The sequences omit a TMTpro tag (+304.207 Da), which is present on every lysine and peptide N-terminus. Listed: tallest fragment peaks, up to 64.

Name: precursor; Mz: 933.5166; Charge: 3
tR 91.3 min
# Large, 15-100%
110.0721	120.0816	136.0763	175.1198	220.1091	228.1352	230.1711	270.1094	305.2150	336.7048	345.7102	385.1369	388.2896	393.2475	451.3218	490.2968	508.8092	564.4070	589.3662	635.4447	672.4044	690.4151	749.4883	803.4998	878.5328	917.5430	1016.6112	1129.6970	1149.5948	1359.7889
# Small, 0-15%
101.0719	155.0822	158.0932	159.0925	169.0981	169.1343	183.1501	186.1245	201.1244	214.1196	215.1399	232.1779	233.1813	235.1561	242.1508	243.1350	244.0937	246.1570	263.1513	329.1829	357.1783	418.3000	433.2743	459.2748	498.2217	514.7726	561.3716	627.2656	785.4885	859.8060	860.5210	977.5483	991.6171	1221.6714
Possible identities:
1) GAGVTLNVLEM(ox)TADDLENALK (prob. 0.99)
Molecular formula: C108[13C]14H206N26[15N]4O41S
Precursor error: +9.0 ppm
Precursor neutral mass: 2797.528 Da
Residues whose order the peaks leave open: G1-A2, E10-A13
Fragment ions: 186.1245 (internal NV-CO) | 201.1244 (internal VT) | 214.1196 (internal NV) | 215.1399 (internal TL) | 228.1352 (internal LN) | 243.1350 (internal LE) | 244.0937 (internal EN) | 305.2150 (tag ion) | 329.1829 (internal TLN) | 357.1783 (internal LEN) | 433.2743 (b2) | 451.3218 (y1) | 490.2968 (b3) | 561.3716 (a4) | 564.4070 (y2) | 589.3662 (b4) | 635.4447 (y3) | 672.4044 (b5-H2O) | 690.4151 (b5) | 749.4883 (y4) | 785.4885 (b6-H2O) | 803.4998 (b6) | 860.5210 (y5-H2O) | 878.5328 (y5) | 917.5430 (b7) | 991.6171 (y6) | 1016.6112 (b8) | 1129.6970 (b9) | 1221.6714 (y8)

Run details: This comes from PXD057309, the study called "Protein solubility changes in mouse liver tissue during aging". The sample was taken from Mus musculus. Sample conditions: run type: fraction series; material: liver; fraction: 48. Proteolytic enzyme: trypsin. Peptides were fragmented with HCD and the spectra were recorded on Orbitrap Exploris 480.